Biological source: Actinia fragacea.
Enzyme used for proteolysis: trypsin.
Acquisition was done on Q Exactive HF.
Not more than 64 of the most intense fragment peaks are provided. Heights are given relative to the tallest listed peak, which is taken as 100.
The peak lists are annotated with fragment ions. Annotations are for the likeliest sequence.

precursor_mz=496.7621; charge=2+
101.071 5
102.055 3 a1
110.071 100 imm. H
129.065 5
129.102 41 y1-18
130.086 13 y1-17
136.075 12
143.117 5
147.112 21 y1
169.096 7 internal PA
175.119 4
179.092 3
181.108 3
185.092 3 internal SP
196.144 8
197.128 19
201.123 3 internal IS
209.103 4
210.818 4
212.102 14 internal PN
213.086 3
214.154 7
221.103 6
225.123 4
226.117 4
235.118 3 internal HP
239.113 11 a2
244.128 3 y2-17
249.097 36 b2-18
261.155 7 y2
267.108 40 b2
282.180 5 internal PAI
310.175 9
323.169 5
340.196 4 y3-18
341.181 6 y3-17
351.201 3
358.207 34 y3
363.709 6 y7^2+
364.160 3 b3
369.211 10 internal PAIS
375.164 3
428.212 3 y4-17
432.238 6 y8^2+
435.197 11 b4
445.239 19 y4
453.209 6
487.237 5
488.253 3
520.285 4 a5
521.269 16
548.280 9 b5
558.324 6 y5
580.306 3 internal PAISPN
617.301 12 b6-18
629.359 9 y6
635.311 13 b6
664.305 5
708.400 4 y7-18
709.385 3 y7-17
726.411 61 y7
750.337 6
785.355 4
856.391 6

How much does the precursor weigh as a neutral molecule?
A neutral mass of 991.510 Da follows from (m/z − 1.00728) × 2.

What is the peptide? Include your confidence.
* [Acetyl]-SHPAISPNK (prob. 99%)

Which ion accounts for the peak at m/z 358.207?
The signal at m/z 358.207 is annotated y3: the last 3 residues (PNK), charge 1+.

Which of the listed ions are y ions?
y1, y2, y3, y4, y5, y6, y7 and y8.

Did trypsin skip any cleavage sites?
No missed sites.